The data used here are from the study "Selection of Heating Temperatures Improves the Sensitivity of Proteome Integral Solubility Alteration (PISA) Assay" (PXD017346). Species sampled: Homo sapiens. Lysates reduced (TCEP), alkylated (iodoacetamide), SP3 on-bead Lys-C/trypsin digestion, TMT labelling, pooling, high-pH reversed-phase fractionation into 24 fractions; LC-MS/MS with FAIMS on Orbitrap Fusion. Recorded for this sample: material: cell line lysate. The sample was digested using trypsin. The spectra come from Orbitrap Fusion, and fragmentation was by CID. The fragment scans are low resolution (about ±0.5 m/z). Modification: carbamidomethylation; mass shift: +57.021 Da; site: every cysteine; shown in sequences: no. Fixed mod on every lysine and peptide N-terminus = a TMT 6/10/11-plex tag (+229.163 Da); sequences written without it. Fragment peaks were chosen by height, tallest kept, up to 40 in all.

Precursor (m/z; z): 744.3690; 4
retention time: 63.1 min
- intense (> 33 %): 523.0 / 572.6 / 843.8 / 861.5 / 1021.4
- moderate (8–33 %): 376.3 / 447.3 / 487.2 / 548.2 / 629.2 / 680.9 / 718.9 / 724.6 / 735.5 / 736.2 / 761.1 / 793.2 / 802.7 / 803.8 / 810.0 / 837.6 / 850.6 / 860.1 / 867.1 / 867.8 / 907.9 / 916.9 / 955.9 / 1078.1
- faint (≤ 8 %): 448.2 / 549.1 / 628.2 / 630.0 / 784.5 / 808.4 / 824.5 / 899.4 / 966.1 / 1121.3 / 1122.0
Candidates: unassigned
Observed mass: 2973.447 Da